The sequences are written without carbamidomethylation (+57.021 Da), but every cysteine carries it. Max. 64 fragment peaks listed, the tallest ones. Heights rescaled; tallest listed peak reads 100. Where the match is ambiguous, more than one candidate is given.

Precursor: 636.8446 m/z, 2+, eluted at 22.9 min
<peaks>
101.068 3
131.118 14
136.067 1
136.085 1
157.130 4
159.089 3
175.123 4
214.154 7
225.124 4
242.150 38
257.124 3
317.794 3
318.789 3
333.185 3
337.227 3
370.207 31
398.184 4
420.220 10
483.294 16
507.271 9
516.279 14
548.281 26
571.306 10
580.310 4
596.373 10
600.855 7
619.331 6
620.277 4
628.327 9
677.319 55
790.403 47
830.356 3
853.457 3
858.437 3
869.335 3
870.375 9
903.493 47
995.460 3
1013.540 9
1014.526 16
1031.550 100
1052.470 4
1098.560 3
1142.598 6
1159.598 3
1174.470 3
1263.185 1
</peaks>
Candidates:
  LQQLIEQSASR [90%]
Mods: none | Chemical formula: C53H93N17O19 | Theoretical neutral mass: 1271.6834 Da | Precursor mass error: -6.8 ppm | Intensity explained: 84% | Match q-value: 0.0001 | Order taken from the database: A9-S10
Annotated peaks: y3 at 333.185 | y4 at 420.220 | y5 at 548.281 | y6 at 677.319 | y7 at 790.403 | y8 at 903.493 | y9 at 1031.550 | y9++ at 516.279 | y10 at 1159.598 | y10++ at 580.310 | b2 at 242.150 | b3 at 370.207 | b4 at 483.294 | b5 at 596.373 | b10 at 1098.560 | y9-H2O at 1013.540 | y9-NH3 at 1014.526 | y9-H2O++ at 507.271 | y10-NH3 at 1142.598 | y10-H2O++ at 571.306 | b2-NH3 at 225.124 | a2 at 214.154 | precursor-NH3++ at 628.327 | internal QQ at 257.124

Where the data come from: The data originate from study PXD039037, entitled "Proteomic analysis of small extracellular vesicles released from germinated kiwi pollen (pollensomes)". The specimen is from Actinidia chinensis. The sample: material: extracellular vesicles from pollen; treatment: germinated pollen; medium: germination medium (10% sucrose, boric acid, calcium nitrate). Enzymatic digestion was performed using trypsin. Instrument = TripleTOF 6600.